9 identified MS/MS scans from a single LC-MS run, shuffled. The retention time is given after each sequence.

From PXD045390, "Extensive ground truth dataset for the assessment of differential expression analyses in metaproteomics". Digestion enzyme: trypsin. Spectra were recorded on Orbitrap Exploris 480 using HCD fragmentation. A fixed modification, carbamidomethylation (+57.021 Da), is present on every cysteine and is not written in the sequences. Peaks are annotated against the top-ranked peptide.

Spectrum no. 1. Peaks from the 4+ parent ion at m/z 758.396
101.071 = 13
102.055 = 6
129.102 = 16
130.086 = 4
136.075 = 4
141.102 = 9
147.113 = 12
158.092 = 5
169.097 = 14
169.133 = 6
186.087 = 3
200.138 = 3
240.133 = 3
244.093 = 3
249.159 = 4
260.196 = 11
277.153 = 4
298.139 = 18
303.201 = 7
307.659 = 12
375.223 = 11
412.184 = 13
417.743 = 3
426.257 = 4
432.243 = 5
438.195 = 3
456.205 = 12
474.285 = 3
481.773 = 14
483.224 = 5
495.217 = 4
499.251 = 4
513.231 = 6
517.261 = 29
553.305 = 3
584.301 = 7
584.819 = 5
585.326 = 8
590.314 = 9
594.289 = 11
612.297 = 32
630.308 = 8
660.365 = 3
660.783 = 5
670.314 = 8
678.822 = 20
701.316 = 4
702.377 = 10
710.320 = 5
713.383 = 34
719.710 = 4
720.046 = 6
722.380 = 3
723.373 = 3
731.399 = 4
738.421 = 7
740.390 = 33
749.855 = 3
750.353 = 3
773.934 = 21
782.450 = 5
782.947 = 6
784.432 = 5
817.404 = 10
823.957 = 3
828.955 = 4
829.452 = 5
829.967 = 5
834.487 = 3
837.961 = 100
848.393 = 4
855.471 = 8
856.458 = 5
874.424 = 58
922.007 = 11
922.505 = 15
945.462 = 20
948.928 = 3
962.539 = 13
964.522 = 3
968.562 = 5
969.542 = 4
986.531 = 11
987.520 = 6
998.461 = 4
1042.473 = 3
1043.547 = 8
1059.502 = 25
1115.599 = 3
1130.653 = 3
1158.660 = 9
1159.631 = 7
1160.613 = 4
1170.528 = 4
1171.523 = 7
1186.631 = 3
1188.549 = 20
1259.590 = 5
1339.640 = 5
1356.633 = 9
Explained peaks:
y1: 147.113
y2: 260.196
y3: 375.223
y6: 702.377
y7: 817.404
y8: 874.424
y9: 945.462
y10: 1059.502
y11: 1188.549
y12: 1259.590
y13: 1356.633
y13^2+: 678.822
b5: 517.261
b6^2+: 307.659
b7: 713.383
b11^2+: 584.819
b15^2+: 773.934
b16^2+: 837.961
b18^2+: 922.007
b19^2+: 986.531
b20^2+: 1043.547
b21^3+: 719.710
y1-H2O: 129.102
y1-NH3: 130.086
y10-NH3: 1042.473
y11-H2O: 1170.528
y11-NH3: 1171.523
y13-NH3^2+: 670.314
b2-H2O: 240.133
b5-H2O: 499.251
b16-H2O^2+: 828.955
b16-NH3^2+: 829.452
int(AP-CO): 141.102
int(NA-CO): 158.092
int(AP): 169.097
int(NA): 186.087
int(EN): 244.093
int(PAE): 298.139
int(PAEN): 412.184
int(PTTRP): 553.305
imm Q: 101.071
imm E: 102.055
b21^3+ isotope: 720.046
b18^2+ isotope: 922.505
Proposed peptide: KETSAPVPTTRPPIAQPAENAGDNNVDLK
Est. probability: 99%
Elution time: 67.0 minutes

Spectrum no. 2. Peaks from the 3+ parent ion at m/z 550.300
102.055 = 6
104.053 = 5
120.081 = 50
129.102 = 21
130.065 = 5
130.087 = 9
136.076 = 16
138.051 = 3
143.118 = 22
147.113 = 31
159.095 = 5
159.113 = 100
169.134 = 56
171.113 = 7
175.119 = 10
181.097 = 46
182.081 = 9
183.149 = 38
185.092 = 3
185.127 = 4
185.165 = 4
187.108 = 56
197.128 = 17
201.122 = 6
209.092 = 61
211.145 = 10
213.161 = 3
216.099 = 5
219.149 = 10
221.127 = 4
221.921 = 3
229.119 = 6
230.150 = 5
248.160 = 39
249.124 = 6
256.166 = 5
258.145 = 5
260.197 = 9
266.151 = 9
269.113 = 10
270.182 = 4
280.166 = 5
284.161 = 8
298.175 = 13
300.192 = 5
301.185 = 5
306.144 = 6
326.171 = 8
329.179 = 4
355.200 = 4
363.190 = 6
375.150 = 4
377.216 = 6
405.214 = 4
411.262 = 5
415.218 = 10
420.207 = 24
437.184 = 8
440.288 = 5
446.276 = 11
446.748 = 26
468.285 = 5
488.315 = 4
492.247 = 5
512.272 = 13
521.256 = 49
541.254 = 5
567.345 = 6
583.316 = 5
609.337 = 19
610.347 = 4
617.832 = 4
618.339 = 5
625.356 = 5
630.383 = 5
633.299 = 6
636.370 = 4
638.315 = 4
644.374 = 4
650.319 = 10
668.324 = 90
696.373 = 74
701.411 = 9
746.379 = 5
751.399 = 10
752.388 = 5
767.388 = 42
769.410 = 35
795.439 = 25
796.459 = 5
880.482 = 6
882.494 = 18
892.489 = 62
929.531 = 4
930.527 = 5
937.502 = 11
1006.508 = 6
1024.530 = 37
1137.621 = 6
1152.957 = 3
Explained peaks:
y1: 147.113
y2: 248.160
y3: 363.190
y4: 420.207
y5: 521.256
y6: 668.324
y7: 767.388
y8: 880.482
y9: 937.502
y10: 1024.530
y11: 1137.621
y12^2+: 617.832
b2: 187.108
b3: 300.192
b4: 415.218
b5: 512.272
b6: 625.356
b8: 769.410
b9: 882.494
y1-H2O: 129.102
y1-NH3: 130.087
y2-H2O: 230.150
y6-H2O: 650.319
b8-H2O: 751.399
a2: 159.113
int(GL-CO): 143.118
int(GL): 171.113
int(PI-CO): 183.149
int(VL-CO): 185.165
int(IS): 201.122
int(PI): 211.145
int(VL): 213.161
int(FT-CO): 221.127
int(LD): 229.119
int(FT): 249.124
int(ISG): 258.145
int(GLV): 270.182
int(PIS-H2O): 280.166
int(PIS): 298.175
int(FTG): 306.144
int(LDP): 326.171
int(PISG): 355.200
int(TGDT): 375.150
int(VFTG): 405.214
int(PISGL): 468.285
imm F: 120.081
y12^2+ isotope: 618.339
Proposed peptide: SVLDPISGLVFTGDTK
Est. probability: 99%
Elution time: 120.4 minutes

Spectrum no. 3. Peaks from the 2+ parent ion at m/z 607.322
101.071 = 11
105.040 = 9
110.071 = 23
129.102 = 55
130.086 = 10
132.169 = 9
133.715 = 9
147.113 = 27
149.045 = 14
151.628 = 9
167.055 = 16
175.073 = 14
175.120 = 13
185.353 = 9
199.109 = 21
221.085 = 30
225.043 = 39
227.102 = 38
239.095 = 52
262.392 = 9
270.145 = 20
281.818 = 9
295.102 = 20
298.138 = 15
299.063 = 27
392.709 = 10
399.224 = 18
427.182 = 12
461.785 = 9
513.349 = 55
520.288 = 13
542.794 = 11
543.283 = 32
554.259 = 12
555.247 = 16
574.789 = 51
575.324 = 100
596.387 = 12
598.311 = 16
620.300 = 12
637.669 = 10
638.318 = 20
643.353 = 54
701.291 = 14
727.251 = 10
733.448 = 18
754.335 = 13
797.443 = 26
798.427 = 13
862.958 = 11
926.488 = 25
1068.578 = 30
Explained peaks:
y1: 147.113
y4: 513.349
y6: 797.443
y6^2+: 399.224
y7: 926.488
y8^2+: 520.288
b2: 175.073
b5: 554.259
b6: 701.291
y1-H2O: 129.102
y1-NH3: 130.086
y5-CH4SO: 596.387
y5-NH3: 643.353
y6-CH4SO: 733.448
b3-H2O: 270.145
parent-CH4SO^2+: 575.324
parent-H2O^2+: 598.311
imm H: 110.071
Proposed peptide: SSLEHM[+15.9949]PLRK
Est. probability: 99%
Elution time: 34.0 minutes

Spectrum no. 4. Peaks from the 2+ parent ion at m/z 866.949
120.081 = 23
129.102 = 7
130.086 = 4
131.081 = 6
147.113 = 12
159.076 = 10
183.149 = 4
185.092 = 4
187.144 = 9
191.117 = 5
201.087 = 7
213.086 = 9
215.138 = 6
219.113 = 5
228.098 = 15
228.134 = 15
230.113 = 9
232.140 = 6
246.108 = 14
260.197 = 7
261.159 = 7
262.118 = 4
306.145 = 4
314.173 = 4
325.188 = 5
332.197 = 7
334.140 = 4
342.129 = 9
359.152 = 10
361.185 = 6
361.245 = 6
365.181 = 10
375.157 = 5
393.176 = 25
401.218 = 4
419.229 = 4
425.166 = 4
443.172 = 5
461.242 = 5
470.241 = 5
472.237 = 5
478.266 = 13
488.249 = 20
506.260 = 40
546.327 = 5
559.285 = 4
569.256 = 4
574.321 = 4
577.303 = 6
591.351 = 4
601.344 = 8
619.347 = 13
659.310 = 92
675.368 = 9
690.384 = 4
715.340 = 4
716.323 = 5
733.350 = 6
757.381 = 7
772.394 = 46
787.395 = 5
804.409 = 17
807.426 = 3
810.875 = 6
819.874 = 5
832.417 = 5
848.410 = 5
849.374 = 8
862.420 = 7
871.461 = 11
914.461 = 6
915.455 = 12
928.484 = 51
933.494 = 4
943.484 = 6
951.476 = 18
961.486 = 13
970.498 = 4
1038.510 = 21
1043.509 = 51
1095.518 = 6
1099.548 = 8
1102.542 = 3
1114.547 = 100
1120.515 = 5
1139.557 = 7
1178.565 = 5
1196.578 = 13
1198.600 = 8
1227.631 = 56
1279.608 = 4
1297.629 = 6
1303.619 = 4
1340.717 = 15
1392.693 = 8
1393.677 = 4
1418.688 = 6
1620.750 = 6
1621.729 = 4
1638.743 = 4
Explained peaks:
y2: 232.140
y3: 361.185
y6: 659.310
y7: 772.394
y8: 871.461
y9: 928.484
y10: 1043.509
y11: 1114.547
y12: 1227.631
y13: 1340.717
b3: 246.108
b4: 393.176
b5: 506.260
b6: 619.347
b7: 690.384
b3-H2O: 228.098
b5-H2O: 488.249
b8-H2O: 787.395
b10-H2O: 943.484
a4: 365.181
a5: 478.266
a6: 591.351
int(PS): 185.092
int(AF-CO): 191.117
int(AF): 219.113
int(FL): 261.159
int(SAF): 306.145
int(AFL): 332.197
int(SAFL): 419.229
imm F: 120.081
Proposed peptide: SSAFLIADGVLPSNEGR
Est. probability: 99%
Probable co-eluting peptide: SAAELNFVEPDETGTSFEENATIK (3+, m/z 867.07): y1 147.113, b2 159.076, b3 230.113, y2 260.197, y3 361.245, b5 472.237, y5 546.327, y6 675.368, b7 733.350, y7 804.409, b8 832.417, y8 951.476, y9 1038.510, y10 1139.557, y11 1196.578, y12 1297.629, y15 1638.743
Elution time: 105.9 minutes

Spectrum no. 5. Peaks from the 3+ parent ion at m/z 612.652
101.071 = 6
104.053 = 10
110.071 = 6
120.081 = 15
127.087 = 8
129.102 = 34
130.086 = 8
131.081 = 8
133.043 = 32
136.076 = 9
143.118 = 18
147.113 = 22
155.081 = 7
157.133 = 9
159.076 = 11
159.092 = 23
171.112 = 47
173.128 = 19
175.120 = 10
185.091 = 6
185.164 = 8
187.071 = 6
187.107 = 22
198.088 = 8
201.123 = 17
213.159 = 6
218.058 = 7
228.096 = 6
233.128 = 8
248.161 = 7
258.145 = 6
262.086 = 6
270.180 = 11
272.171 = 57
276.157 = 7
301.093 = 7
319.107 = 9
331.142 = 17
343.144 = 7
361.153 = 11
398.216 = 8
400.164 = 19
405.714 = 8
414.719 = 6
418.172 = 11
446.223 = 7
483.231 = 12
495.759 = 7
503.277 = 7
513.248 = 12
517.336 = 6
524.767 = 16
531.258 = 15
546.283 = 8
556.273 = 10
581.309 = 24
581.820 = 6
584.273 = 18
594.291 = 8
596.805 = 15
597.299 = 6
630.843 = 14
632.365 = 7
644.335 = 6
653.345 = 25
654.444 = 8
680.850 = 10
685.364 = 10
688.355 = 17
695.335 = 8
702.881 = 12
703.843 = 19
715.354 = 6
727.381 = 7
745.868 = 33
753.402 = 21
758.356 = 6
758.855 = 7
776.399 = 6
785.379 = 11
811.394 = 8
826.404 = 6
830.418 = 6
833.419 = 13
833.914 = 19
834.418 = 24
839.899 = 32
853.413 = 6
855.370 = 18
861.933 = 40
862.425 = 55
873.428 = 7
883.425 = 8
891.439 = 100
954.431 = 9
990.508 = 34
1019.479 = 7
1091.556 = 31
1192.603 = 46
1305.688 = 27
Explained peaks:
y1: 147.113
y2: 276.157
y4: 517.336
y5: 632.365
y7: 834.418
y8: 891.439
y8^2+: 446.223
y9: 990.508
y9^2+: 495.759
y10: 1091.556
y10^2+: 546.283
y11: 1192.603
y11^2+: 596.805
y12: 1305.688
y12^2+: 653.345
y13^2+: 702.881
y14^2+: 753.402
y15^2+: 833.419
y16^2+: 861.933
b2: 171.112
b3: 331.142
b5: 531.258
y1-H2O: 129.102
y1-NH3: 130.086
y2-H2O: 258.145
y8-H2O: 873.428
y16-NH3^2+: 853.413
b5-H2O: 513.248
b7-H2O: 727.381
b14-H2O^2+: 715.354
a2: 143.118
int(TV-CO): 173.128
int(VI-CO): 185.164
int(TV): 201.123
int(VI): 213.159
int(GC): 218.058
int(CT): 262.086
int(GCT-H2O): 301.093
int(GCT): 319.107
int(CTV-H2O): 343.144
int(CTV): 361.153
int(GCTV): 418.172
imm C(cam): 133.043
y15^2+ isotope: 833.914
Proposed peptide: IGCTVITTVGSDDKIEK
Est. probability: 99%
Elution time: 65.8 minutes

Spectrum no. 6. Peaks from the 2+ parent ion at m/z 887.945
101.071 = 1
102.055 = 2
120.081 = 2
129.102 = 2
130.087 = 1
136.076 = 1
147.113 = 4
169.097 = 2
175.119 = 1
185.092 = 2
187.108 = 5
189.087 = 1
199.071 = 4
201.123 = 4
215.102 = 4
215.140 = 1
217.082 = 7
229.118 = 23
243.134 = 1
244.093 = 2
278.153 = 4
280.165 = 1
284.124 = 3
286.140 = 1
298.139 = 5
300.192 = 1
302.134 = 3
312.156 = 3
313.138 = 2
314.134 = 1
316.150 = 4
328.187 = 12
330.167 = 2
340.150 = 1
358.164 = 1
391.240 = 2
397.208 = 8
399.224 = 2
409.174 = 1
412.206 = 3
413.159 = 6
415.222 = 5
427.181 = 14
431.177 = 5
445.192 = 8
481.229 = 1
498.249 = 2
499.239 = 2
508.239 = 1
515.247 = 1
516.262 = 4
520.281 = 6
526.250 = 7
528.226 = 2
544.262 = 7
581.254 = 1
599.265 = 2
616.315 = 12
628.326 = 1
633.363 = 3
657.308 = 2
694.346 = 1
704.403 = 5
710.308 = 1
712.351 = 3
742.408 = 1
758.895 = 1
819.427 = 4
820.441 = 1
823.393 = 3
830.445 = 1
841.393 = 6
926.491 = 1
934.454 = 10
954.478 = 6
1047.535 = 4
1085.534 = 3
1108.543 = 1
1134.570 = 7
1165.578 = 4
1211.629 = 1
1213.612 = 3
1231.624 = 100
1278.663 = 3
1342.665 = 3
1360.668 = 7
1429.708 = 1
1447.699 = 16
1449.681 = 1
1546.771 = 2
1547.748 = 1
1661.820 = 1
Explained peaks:
y1: 147.113
y2: 278.153
y3: 391.240
y4: 520.281
y5: 633.363
y6: 704.403
y7: 819.427
y8: 934.454
y9: 1047.535
y10: 1134.570
y11: 1231.624
y11^2+: 616.315
y12: 1360.668
y13: 1447.699
y14: 1546.771
b2: 229.118
b3: 328.187
b4: 415.222
b5: 544.262
y1-H2O: 129.102
y1-NH3: 130.087
y11-H2O: 1213.612
y12-H2O: 1342.665
b4-H2O: 397.208
b5-H2O: 526.250
a2: 201.123
a3: 300.192
a5: 516.262
int(VS-H2O): 169.097
int(PS): 185.092
int(VS): 187.108
int(SE-CO): 189.087
int(SE-H2O): 199.071
int(DV): 215.102
int(IE-CO): 215.140
int(SE): 217.082
int(IE): 243.134
int(DVS-H2O): 284.124
int(VSE-H2O): 298.139
int(DVS): 302.134
int(SEP): 314.134
int(VSE): 316.150
int(DVSE): 431.177
int(PSIDDA): 599.265
imm E: 102.055
Proposed peptide: IDVSEPSIDDAIEIMK
Est. probability: 99%
Elution time: 117.6 minutes

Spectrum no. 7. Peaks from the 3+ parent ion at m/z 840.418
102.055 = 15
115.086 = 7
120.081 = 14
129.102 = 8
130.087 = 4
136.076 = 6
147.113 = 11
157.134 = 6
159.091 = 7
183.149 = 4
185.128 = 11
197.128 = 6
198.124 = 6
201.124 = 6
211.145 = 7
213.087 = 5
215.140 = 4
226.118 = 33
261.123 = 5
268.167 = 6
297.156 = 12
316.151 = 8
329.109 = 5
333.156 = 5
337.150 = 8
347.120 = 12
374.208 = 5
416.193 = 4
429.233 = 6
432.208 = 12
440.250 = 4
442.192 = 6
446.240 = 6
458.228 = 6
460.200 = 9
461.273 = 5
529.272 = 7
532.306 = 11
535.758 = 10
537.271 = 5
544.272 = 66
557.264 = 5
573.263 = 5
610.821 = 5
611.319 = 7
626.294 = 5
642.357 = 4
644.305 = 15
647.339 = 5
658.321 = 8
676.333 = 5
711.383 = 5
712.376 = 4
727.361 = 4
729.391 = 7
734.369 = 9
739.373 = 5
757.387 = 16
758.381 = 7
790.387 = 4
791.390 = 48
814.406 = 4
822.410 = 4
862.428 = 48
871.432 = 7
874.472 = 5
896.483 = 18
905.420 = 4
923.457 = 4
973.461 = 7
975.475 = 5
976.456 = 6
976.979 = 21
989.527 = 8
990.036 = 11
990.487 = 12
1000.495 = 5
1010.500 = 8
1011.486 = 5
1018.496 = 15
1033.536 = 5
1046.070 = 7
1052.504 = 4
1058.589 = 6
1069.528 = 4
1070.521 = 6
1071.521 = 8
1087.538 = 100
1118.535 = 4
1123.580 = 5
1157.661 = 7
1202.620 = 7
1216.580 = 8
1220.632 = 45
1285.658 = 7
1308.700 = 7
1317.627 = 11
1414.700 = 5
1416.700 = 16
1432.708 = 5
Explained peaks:
y1: 147.113
y4: 461.273
y5: 532.306
y6: 647.339
y7: 734.369
y8: 791.390
y9: 862.428
y10: 990.487
y11: 1087.538
y11^2+: 544.272
y12: 1216.580
y13: 1317.627
b2: 185.128
b5: 458.228
b6: 644.305
b7: 757.387
b8: 814.406
b9: 871.432
b10: 1018.496
b12: 1202.620
b14: 1432.708
y1-H2O: 129.102
y1-NH3: 130.087
y10-NH3: 973.461
y11-H2O: 1069.528
y11-NH3: 1070.521
y11-NH3^2+: 535.758
b6-H2O: 626.294
b7-H2O: 739.373
b10-H2O: 1000.495
b11-H2O: 1071.521
b13-H2O: 1285.658
b14-H2O: 1414.700
a2: 157.134
a7: 729.391
int(LT-H2O): 197.128
int(PQ-CO): 198.124
int(LT): 215.140
int(PQ): 226.118
int(PQA): 297.156
int(GGFA): 333.156
imm E: 102.055
imm F: 120.081
imm W: 159.091
Proposed peptide: LASGEWIGGFALTEPQAGSDASNLK
Est. probability: 99%
Probable co-eluting peptide: SGSDLPLSCFIEQVK (2+, m/z 840.41): b4 347.120, b5 460.200, y8 1010.500, y9 1123.580, y10 1220.632
Elution time: 116.4 minutes

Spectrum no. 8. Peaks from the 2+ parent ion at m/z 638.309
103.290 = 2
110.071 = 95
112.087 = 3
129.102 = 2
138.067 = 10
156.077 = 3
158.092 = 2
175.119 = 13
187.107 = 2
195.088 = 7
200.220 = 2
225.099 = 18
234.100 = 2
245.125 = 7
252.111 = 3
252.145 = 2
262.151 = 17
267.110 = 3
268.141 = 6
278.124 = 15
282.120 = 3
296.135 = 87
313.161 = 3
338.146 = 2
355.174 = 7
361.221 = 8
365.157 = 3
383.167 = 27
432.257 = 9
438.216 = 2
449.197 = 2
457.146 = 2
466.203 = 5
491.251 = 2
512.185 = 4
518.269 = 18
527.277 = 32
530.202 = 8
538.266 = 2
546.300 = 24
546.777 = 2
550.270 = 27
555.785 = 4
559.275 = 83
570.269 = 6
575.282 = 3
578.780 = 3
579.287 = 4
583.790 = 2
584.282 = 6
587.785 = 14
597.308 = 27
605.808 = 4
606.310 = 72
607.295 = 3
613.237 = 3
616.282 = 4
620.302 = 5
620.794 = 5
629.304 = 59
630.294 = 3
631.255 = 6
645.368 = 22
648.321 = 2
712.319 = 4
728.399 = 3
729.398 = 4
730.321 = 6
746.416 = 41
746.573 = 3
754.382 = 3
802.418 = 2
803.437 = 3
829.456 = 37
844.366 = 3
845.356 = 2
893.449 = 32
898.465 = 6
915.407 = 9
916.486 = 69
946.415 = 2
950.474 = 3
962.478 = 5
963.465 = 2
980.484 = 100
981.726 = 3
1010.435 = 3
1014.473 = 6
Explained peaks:
y1: 175.119
y2: 262.151
y3: 361.221
y4: 432.257
y5: 546.300
y6: 645.368
y7: 746.416
y8: 893.449
y9: 980.484
y10^2+: 559.275
y11^2+: 587.785
b3: 296.135
b4: 383.167
b5: 530.202
b6: 631.255
b7: 730.321
b8: 844.366
b9: 915.407
b10: 1014.473
y1-NH3: 158.092
y2-NH3: 245.125
y7-H2O: 728.399
y8-CH4SO: 829.456
y9-CH4SO: 916.486
y9-H2O: 962.478
y9-NH3: 963.465
y10-CH4SO^2+: 527.277
y10-H2O^2+: 550.270
y11-CH4SO^2+: 555.785
y11-H2O^2+: 578.780
b3-H2O: 278.124
b4-H2O: 365.157
b5-CH4SO: 466.203
b6-H2O: 613.237
b9-H2O^2+: 449.197
b10-CH4SO: 950.474
a3: 268.141
a4: 355.174
parent-CH4SO^2+: 606.310
parent-H2O^2+: 629.304
int(VS): 187.107
int(GH): 195.088
int(HS): 225.099
int(GHS): 282.120
imm H: 110.071
imm R-NH3: 112.087
y11-H2O^2+ isotope: 579.287
Proposed peptide: TGHSM[+15.9949]TVNAVSR
Est. probability: 99%
Elution time: 32.8 minutes

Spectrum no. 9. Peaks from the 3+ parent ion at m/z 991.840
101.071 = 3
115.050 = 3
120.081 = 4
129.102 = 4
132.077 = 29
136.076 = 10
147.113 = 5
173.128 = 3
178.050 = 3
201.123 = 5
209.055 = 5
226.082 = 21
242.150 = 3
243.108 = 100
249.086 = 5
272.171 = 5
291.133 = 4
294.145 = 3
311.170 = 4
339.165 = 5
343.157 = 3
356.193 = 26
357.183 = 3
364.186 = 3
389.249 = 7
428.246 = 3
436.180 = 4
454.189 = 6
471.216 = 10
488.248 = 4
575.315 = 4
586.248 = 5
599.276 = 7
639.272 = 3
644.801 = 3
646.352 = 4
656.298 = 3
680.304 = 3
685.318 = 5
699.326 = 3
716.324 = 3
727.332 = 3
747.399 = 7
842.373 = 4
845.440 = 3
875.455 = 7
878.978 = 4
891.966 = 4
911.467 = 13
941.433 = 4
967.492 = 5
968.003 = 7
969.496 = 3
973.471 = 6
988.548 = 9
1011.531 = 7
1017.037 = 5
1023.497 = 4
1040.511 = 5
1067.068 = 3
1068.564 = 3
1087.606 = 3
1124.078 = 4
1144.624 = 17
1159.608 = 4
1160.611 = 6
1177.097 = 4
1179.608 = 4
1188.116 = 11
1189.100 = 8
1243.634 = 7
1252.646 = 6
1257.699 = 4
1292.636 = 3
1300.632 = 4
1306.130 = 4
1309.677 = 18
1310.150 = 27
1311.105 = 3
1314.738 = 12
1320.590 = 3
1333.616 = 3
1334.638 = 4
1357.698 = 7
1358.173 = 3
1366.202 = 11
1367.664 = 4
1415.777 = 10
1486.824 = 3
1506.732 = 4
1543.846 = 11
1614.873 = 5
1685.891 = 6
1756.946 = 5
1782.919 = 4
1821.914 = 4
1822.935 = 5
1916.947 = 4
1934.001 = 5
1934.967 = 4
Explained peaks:
y1: 147.113
y3: 389.249
y5: 575.315
y6: 646.352
y7: 747.399
y8: 875.455
y9: 988.548
y10: 1087.606
y11: 1144.624
y12: 1257.699
y13: 1314.738
y14: 1415.777
y15: 1486.824
y16: 1543.846
y17: 1614.873
y18: 1685.891
y19: 1756.946
y19^2+: 878.978
y21^2+: 1017.037
y24^2+: 1159.608
y25^2+: 1188.116
y27^2+: 1309.677
y28^2+: 1366.202
b2: 243.108
b3: 356.193
b4: 471.216
b5: 599.276
b6: 656.298
b7: 727.332
b8: 842.373
b9: 941.433
y1-H2O: 129.102
y25-NH3^2+: 1179.608
y26-NH3^2+: 1243.634
y28-NH3^2+: 1357.698
b2-NH3: 226.082
b3-NH3: 339.165
b4-NH3: 454.189
b6-NH3: 639.272
int(QI): 242.150
int(GADV): 343.157
imm Q: 101.071
imm Y: 136.076
Proposed peptide: NQIDQGADVIYAAAGATGLGVLQTAADNKK
Est. probability: 90%
Elution time: 114.7 minutes